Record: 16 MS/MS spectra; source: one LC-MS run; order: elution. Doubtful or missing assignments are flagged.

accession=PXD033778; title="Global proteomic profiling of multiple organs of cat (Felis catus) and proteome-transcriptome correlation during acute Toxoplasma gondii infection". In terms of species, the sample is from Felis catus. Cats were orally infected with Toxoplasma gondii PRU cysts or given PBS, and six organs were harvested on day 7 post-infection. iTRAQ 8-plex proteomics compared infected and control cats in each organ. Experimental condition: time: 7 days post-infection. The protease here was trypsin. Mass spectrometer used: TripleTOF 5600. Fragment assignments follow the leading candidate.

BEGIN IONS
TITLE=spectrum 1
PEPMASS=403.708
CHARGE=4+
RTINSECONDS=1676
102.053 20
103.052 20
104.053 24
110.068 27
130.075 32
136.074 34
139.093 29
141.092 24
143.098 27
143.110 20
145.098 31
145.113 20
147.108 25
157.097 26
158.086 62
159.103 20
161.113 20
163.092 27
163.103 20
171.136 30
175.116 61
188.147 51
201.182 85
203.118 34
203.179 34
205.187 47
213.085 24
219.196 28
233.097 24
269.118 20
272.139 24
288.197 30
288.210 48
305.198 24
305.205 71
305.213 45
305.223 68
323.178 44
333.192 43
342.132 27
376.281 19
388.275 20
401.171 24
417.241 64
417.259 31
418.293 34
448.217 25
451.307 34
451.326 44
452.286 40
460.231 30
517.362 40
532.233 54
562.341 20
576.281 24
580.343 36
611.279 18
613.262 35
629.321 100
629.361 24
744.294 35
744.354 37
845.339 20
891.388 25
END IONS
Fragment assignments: 175.116 is y(1) | 288.197 is y(2) | 417.241 is y(3) | 629.321 is y(5) | 744.354 is y(6) | 452.286 is b(1) | 102.053 is imm. E | 104.053 is imm. M | 305.213 is whole tag
Best candidate: (+304.21)-FMERDPDELR
Conf.: very likely
Protein match: Ubiquitin carboxyl-terminal hydrolase (UCHL3, A0ABI7VZW3) | Species: Felis catus | Measured neutral mass: 1610.803 Da

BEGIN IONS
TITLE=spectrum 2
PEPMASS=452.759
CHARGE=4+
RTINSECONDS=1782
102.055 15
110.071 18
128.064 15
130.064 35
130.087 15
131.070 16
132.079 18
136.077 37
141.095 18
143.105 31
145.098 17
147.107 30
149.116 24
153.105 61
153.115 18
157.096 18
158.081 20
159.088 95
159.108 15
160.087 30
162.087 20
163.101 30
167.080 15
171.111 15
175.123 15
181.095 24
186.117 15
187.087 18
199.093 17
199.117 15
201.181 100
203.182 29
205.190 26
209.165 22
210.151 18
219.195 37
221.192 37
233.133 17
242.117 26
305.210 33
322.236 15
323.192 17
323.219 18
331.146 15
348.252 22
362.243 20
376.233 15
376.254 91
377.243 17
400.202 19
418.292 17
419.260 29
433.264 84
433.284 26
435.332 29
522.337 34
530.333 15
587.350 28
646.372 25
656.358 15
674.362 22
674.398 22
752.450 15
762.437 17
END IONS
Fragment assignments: 752.450 is y(4) | 376.254 is b(1) | 530.333 is b(3) | 587.350 is b(4) | 348.252 is a(1) | 102.055 is imm. E
Best candidate: (+304.21)-AGPGSWVPTEAK(+304.21)
Conf.: likely
Measured neutral mass: 1807.007 Da

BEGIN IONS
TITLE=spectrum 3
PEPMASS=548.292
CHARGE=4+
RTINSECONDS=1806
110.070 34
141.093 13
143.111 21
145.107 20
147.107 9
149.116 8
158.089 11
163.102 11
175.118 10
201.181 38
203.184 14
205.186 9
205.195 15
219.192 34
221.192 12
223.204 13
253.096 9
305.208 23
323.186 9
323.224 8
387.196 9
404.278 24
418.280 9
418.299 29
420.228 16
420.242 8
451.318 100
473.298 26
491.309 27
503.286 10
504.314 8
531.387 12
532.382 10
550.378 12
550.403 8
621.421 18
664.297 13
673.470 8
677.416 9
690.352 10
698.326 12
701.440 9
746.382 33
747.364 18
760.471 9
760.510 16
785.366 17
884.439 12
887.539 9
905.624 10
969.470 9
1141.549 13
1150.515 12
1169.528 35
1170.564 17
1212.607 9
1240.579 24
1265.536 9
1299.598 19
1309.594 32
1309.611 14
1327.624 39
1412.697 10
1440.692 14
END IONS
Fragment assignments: 451.318 is y(1) | 550.378 is y(2) | 621.421 is y(3) | 420.242 is b(1) | 698.326 is b(3) | 969.470 is b(5) | 1169.528 is b(7) | 1240.579 is b(8) | 1327.624 is b(9) | 664.297 is b(9)(2+) | 1440.692 is b(10) | 785.366 is b(11)(2+) | 1309.594 is b(9)-18 | 1412.697 is a(10)
Best candidate: (+304.21)-DYDRDAEASLEAVK(+304.21)
Conf.: near certain
Protein match: CL004 protein (C12orf4, A0ABI7ZDG4) | Species: Felis catus | Measured neutral mass: 2189.139 Da

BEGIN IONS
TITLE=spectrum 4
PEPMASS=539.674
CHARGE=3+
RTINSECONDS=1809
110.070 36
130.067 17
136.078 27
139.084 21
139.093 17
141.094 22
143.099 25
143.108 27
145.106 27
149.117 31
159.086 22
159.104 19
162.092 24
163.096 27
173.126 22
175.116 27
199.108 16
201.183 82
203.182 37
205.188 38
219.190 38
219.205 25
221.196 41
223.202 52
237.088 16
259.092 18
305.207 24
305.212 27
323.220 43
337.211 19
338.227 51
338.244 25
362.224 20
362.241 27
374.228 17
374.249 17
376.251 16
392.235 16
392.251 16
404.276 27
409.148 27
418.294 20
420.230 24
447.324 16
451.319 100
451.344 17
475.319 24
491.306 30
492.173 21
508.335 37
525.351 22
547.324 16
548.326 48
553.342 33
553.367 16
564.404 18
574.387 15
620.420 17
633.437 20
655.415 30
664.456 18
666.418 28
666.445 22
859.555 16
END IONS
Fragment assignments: 451.319 is y(1) | 564.404 is y(2) | 859.555 is y(5) | 404.276 is b(1) | 491.306 is b(2) | 548.326 is b(3) | 305.212 is whole tag
Best candidate: (+304.21)-VSGIPPPTLK(+304.21)
Conf.: very likely
Protein match: Titin (TTN, A0ABI8A553) | Species: Felis catus | Measured neutral mass: 1616.000 Da

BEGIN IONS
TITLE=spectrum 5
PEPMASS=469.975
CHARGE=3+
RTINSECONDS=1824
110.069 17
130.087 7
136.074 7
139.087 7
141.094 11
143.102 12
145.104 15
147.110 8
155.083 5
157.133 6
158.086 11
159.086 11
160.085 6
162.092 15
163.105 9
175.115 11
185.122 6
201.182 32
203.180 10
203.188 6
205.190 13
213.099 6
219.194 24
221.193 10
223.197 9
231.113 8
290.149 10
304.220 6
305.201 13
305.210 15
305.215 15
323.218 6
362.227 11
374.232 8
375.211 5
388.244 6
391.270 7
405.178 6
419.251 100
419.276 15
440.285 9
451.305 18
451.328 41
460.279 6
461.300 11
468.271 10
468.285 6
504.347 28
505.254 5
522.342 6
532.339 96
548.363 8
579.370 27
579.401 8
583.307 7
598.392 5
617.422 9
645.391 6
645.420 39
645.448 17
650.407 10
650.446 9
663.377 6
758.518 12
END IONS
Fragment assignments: 522.342 is y(2) | 579.370 is y(3) | 650.407 is y(4) | 419.251 is b(1) | 532.339 is b(2) | 645.420 is b(3) | 758.518 is b(4) | 504.347 is a(2) | 617.422 is a(3) | 305.210 is whole tag
Best candidate: (+304.21)-NLLLAGAK(+304.21)
Conf.: very likely
Protein match: Ankyrin repeat and FYVE domain containing 1 (ANKFY1, A0ABI7XGR6) | Species: Felis catus | Measured neutral mass: 1406.903 Da

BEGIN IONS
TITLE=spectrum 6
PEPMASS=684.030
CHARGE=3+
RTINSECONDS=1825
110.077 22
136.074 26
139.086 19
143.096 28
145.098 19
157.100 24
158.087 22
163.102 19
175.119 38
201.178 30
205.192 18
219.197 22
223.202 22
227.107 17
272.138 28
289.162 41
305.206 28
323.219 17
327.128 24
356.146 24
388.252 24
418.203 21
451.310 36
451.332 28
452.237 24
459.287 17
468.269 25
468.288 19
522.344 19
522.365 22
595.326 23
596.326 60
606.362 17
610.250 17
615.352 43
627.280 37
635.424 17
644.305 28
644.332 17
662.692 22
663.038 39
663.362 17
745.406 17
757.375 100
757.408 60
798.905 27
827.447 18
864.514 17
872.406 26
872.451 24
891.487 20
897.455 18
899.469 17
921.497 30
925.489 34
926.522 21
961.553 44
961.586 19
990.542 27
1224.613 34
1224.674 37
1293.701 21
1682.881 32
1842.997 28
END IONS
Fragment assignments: 175.119 is y(1) | 289.162 is y(2) | 418.203 is y(3) | 644.305 is y(5) | 757.375 is y(6) | 872.406 is y(7) | 1224.613 is y(11) | 1293.701 is b(9) | 272.138 is y(2)-17 | 627.280 is y(5)-17 | 459.287 is b(2)-64 | 872.451 is b(13)-18(2+) | 662.692 is parent-64(3+) | 356.146 is PEE internal
Best candidate: (+304.21)-M(+15.99)AFRPGVVDLPEENR
Conf.: near certain
Protein match: RAD21 cohesin complex component (RAD21, A0ABI7XR14) | Species: Felis catus | Measured neutral mass: 2049.068 Da

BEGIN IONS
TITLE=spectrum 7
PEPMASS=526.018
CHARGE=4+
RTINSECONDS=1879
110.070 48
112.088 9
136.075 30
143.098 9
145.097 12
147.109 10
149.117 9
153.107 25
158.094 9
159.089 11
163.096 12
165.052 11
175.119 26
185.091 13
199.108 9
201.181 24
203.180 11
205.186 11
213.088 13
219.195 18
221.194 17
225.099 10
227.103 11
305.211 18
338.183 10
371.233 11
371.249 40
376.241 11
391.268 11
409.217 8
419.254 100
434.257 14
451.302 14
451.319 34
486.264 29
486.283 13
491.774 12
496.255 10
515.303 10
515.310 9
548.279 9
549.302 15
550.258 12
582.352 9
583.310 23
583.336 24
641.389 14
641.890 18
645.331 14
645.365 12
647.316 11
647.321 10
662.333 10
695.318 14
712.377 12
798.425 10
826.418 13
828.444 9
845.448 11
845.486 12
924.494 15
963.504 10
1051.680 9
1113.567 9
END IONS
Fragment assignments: 175.119 is y(1) | 550.258 is y(4) | 647.316 is y(5) | 419.254 is b(1) | 1113.567 is b(7) | 158.094 is y(1)-17 | 486.264 is y(4)-64 | 924.494 is y(8)-64 | 828.444 is b(5)-17 | 548.279 is b(7)-18(2+) | 662.333 is b(9)-17(2+) | 338.183 is ISH internal | 695.318 is PEISHM internal | 110.070 is imm. H | 112.088 is imm. R-17 | 305.211 is whole tag
Best candidate: (+304.21)-NPEISHMLNNPDIM(+15.99)R
Conf.: very likely
Protein match: Ubiquitin-like domain-containing protein (UBQLN1, A0ABI7WJ91) | Species: Felis catus | Measured neutral mass: 2100.043 Da

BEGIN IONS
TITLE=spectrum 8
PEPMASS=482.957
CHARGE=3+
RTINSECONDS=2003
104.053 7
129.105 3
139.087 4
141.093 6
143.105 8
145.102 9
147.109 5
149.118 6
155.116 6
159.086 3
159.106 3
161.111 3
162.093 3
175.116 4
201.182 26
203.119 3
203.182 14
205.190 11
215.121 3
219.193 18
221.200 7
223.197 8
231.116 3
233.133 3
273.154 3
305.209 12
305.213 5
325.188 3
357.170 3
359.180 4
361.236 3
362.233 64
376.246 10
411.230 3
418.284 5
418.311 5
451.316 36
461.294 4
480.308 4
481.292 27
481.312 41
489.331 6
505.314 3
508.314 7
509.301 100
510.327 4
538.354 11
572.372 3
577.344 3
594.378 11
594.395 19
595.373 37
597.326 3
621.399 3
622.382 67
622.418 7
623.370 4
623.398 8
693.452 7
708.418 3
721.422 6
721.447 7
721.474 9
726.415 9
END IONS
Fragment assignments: 451.316 is y(1) | 538.354 is y(2) | 595.373 is y(3) | 726.415 is y(4) | 362.233 is b(1) | 509.301 is b(2) | 622.382 is b(3) | 721.447 is b(4) | 481.312 is a(2) | 594.395 is a(3) | 203.119 is VM-28 internal | 231.116 is VM internal | 104.053 is imm. M | 305.213 is whole tag
Best candidate: (+304.21)-GFLVMGSK(+304.21)
Conf.: near certain
Protein match: FERM domain-containing protein (EPB41L1, A0ABI7ZQX0) | Species: Felis catus | Measured neutral mass: 1445.849 Da

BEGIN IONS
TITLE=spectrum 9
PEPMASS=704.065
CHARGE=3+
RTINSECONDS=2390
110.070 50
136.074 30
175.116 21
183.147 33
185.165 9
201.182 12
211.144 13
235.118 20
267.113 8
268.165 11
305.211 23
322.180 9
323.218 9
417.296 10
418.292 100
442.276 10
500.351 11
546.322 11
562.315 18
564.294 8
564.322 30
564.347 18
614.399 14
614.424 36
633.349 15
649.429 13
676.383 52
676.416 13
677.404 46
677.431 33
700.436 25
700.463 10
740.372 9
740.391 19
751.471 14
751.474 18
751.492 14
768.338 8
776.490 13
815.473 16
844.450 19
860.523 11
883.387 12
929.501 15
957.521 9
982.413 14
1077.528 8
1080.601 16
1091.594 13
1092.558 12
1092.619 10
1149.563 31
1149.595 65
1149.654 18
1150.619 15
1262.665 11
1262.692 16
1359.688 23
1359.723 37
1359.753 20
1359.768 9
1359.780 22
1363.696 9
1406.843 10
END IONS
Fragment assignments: 175.116 is y(1) | 500.351 is y(4) | 700.436 is y(6) | 815.473 is y(7) | 929.501 is y(8) | 1092.558 is y(9) | 1149.595 is y(10) | 1262.665 is y(11) | 1359.723 is y(12) | 418.292 is b(1) | 614.424 is b(3) | 751.474 is b(4) | 740.391 is y(13)-17(2+) | 268.165 is PIG internal | 110.070 is imm. H | 136.074 is imm. Y | 305.211 is whole tag
Best candidate: (+304.21)-IPVHPIGYNDAEVLLR
Conf.: near certain
Protein match: N-acetylated alpha-linked acidic dipeptidase 2 (NAALAD2, A0ABI7YRE8) | Species: Felis catus | Measured neutral mass: 2109.173 Da

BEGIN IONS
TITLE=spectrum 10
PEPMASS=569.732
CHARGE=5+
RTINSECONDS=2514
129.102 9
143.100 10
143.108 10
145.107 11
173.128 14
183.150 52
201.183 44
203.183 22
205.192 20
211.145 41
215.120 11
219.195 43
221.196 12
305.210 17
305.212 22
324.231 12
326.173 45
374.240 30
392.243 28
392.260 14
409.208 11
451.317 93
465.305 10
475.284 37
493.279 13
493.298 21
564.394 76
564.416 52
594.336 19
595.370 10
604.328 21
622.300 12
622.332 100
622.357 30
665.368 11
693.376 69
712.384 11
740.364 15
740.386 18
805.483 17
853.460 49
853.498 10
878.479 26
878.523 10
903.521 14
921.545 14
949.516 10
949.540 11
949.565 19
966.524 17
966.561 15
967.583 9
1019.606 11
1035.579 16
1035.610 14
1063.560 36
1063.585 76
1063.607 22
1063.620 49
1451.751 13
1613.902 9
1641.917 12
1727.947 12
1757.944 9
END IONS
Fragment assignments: 451.317 is y(1) | 564.394 is y(2) | 392.243 is b(1) | 493.298 is b(2) | 622.332 is b(3) | 693.376 is b(4) | 903.521 is b(6) | 1641.917 is b(13) | 878.479 is b(14)(2+) | 622.357 is y(9)-17(2+) | 1019.606 is y(16)-17(2+) | 475.284 is b(2)-18 | 604.328 is b(3)-18 | 465.305 is a(2) | 594.336 is a(3) | 326.173 is PLD internal | 305.212 is whole tag
Best candidate: (+304.21)-STEAPLIIRPDSGNPLDTVLK(+304.21)
Conf.: very likely
Protein match: Nicotinamide phosphoribosyltransferase (NAMPT, A0ABI7XB65) | Species: Felis catus | Measured neutral mass: 2843.624 Da

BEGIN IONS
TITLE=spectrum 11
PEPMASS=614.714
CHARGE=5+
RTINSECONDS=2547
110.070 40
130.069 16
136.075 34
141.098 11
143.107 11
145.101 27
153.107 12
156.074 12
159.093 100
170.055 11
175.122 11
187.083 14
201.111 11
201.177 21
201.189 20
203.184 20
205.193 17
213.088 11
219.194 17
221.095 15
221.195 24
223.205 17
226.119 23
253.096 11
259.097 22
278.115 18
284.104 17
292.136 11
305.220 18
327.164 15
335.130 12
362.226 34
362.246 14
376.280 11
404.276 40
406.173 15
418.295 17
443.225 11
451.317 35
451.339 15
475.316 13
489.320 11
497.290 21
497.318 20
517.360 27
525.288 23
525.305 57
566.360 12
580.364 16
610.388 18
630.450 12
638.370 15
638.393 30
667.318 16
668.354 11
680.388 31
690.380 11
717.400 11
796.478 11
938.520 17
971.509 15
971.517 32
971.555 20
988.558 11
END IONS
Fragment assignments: 451.317 is y(1) | 680.388 is y(3) | 971.517 is y(6) | 525.305 is b(2) | 638.370 is b(3) | 938.520 is b(5) | 610.388 is a(3) | 327.164 is PQT internal | 406.173 is NYGA internal | 110.070 is imm. H | 136.075 is imm. Y | 159.093 is imm. W
Best candidate: (+304.21)-GYIWNYGAIPQTWEDPGHNDK(+304.21)
Conf.: very likely
Protein match: inorganic diphosphatase (PPA1, A0ABI7YW96) | Species: Felis catus | Measured neutral mass: 3068.534 Da

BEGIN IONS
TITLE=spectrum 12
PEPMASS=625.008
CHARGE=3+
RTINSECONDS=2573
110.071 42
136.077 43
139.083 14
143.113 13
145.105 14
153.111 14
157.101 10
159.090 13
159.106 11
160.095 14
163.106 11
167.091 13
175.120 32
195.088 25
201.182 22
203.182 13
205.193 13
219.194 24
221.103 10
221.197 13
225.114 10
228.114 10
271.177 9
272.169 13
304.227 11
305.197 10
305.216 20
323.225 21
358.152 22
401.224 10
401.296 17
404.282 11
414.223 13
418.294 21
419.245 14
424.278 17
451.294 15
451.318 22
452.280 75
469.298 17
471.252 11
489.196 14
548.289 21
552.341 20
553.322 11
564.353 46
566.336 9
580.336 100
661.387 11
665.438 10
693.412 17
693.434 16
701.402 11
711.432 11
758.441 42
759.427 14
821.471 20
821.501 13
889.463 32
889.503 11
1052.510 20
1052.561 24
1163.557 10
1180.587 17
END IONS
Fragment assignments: 175.120 is y(1) | 564.353 is y(4) | 701.402 is y(5) | 758.441 is y(6) | 889.463 is y(7) | 1180.587 is y(9) | 452.280 is b(1) | 580.336 is b(2) | 693.434 is b(3) | 821.471 is b(4) | 271.177 is y(2)-17 | 1163.557 is y(9)-17 | 424.278 is a(1) | 552.341 is a(2) | 665.438 is a(3) | 167.091 is GH-28 internal | 195.088 is GH internal | 358.152 is GHY internal | 110.071 is imm. H | 136.077 is imm. Y
Best candidate: (+304.21)-FQLQYMGHYLIR
Conf.: near certain
Protein match: DExD/H-box helicase 60 (DDX60, A0ABI7WU05) | Species: Felis catus | Measured neutral mass: 1872.002 Da

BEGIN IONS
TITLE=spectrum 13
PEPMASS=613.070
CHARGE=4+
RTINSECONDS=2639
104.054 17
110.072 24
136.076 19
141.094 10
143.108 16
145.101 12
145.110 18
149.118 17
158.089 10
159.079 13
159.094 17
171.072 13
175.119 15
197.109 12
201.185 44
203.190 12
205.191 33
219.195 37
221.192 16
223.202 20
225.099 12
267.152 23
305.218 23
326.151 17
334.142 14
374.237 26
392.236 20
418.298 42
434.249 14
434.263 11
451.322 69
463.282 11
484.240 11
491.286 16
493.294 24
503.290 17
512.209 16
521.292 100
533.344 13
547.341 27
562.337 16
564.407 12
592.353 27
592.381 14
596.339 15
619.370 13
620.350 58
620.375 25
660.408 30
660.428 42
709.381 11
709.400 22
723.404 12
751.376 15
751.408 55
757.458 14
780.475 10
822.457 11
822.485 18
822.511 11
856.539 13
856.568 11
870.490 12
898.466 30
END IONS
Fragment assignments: 451.322 is y(1) | 709.400 is y(3) | 822.485 is y(4) | 521.292 is b(2) | 620.350 is b(3) | 751.408 is b(4) | 898.466 is b(5) | 493.294 is a(2) | 592.353 is a(3) | 723.404 is a(4) | 334.142 is FAD internal | 104.054 is imm. M | 110.072 is imm. H
Best candidate: (+304.21)-SEVMFFADATSHLEEK(+304.21)
Conf.: very likely
Protein match: Small-subunit processome Utp12 domain-containing protein (WDR3, A0ABI7Z648) | Species: Felis catus | Measured neutral mass: 2448.251 Da

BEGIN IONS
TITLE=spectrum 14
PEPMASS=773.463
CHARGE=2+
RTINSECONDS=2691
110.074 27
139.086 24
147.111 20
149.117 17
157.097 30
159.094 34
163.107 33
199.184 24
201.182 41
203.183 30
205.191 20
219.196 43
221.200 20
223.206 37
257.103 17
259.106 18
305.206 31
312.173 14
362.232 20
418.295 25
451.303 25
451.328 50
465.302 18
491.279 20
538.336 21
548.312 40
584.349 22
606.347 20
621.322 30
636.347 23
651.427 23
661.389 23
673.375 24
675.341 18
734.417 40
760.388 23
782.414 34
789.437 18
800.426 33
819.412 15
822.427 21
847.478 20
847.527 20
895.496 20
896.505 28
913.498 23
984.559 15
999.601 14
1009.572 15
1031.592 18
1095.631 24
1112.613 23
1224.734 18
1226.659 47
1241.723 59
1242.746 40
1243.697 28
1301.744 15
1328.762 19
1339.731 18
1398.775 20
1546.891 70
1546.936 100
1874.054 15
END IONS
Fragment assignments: 651.427 is y(3) | 362.232 is b(1) | 548.312 is b(2) | 782.414 is b(4) | 895.496 is b(5) | 1095.631 is b(7) | 584.349 is y(7)-17(2+) | 159.094 is imm. W
Best candidate: (+304.21)-GWSFLLSK(+304.21)
Conf.: very likely
Protein match: Leucyl and cystinyl aminopeptidase (LNPEP, A0ABI7WLQ8) | Species: Felis catus | Measured neutral mass: 1544.911 Da

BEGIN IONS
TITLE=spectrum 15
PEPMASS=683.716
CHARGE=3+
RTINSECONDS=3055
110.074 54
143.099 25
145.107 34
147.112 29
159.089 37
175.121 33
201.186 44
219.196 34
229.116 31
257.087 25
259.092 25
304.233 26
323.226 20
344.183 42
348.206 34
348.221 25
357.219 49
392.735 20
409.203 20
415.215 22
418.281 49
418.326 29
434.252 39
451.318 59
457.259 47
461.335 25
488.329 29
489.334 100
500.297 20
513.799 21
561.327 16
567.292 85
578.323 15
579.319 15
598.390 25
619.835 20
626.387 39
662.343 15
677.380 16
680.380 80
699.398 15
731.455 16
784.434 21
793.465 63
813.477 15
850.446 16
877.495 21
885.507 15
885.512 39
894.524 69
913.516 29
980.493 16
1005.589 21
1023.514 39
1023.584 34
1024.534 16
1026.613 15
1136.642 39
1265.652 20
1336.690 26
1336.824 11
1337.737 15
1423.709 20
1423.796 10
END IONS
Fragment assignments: 175.121 is y(1) | 567.292 is y(5) | 680.380 is y(6) | 793.465 is y(7) | 894.524 is y(8) | 1136.642 is y(10) | 1265.652 is y(11) | 1336.690 is y(12) | 489.334 is b(2) | 626.387 is b(3) | 357.219 is b(4)(2+) | 392.735 is b(5)(2+) | 913.516 is b(6) | 457.259 is b(6)(2+) | 1026.613 is b(7) | 513.799 is b(7)(2+) | 578.323 is b(8)(2+) | 877.495 is y(8)-17 | 348.206 is b(4)-18(2+) | 619.835 is b(9)-18(2+) | 885.507 is b(14)-18(2+) | 461.335 is a(2) | 598.390 is a(3) | 885.512 is a(6) | 344.183 is LET internal | 110.074 is imm. H
Best candidate: (+304.21)-LAHSAELETILSAFSR
Conf.: near certain
Protein match: Pericentrin/AKAP-450 centrosomal targeting domain-containing protein (PCNT, A0ABI8ADD5) | Species: Felis catus | Measured neutral mass: 2048.126 Da

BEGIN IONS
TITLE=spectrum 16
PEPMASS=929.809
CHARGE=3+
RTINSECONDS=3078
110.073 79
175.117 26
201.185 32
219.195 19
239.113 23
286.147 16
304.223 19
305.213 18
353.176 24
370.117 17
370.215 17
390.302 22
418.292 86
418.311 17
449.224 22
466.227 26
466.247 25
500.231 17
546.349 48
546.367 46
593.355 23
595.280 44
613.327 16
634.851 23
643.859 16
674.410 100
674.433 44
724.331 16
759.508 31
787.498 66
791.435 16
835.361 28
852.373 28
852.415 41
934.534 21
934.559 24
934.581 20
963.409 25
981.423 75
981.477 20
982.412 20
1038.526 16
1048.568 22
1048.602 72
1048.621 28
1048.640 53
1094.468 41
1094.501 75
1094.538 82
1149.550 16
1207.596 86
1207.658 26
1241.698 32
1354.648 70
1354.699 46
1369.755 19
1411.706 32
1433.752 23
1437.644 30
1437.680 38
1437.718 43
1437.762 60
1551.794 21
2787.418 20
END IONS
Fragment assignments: 175.117 is y(1) | 466.247 is y(3) | 595.280 is y(4) | 724.331 is y(5) | 852.373 is y(6) | 981.423 is y(7) | 1094.501 is y(8) | 1207.596 is y(9) | 1354.648 is y(10) | 418.292 is b(1) | 546.349 is b(2) | 674.410 is b(3) | 787.498 is b(4) | 934.559 is b(5) | 1048.602 is b(6) | 643.859 is b(8)(2+) | 1433.752 is b(9) | 286.147 is y(2)-17 | 835.361 is y(6)-17 | 963.409 is y(7)-18 | 634.851 is b(8)-18(2+) | 390.302 is a(1) | 239.113 is HT internal | 500.231 is LEQE internal | 110.073 is imm. H | 305.213 is whole tag
Best candidate: (+304.21)-LQQLFNHTM(+15.99)FILEQEEYQR
Conf.: near certain
Measured neutral mass: 2786.405 Da